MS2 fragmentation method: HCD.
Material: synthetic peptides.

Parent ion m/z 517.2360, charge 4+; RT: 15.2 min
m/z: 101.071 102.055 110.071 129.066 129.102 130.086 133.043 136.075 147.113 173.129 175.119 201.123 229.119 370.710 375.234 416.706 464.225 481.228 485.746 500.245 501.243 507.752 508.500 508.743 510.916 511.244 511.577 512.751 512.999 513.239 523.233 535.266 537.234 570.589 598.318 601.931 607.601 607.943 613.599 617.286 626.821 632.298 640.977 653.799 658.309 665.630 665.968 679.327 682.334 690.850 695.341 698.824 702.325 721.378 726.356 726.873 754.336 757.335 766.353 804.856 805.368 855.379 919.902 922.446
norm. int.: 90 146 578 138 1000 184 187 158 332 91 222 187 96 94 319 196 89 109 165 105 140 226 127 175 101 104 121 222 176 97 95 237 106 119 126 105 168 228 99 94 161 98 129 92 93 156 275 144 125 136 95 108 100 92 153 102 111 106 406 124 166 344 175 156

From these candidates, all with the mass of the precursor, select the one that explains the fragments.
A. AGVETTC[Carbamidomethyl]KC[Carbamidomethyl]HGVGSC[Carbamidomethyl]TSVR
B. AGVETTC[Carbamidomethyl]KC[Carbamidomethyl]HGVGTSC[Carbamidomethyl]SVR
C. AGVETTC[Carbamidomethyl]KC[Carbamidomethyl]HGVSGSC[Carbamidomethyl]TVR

C. The number of matched b and y ions is 11 for A, 11 for B and 14 for C.

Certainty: secure
Annotation: 110.071 [Imm-H]; 766.353 [y7]; 855.379 [y15++]; 375.234 [y3]; 665.968 [y18+++ iso1]; 535.266 [y4]; 175.119 [y1]; 133.043 [Imm-C(cam)]; 919.902 [y16++]; 665.630 [y18+++]; 922.446 [y9]; 102.055 [Imm-E]; 679.327 [y6]; 129.066 [b2]; 804.856 [y14++]; 570.589 [y15+++]; 754.336 [y13++]; 757.335 [b15-H2O++]; 613.599 [y16+++]; 101.071 [a2]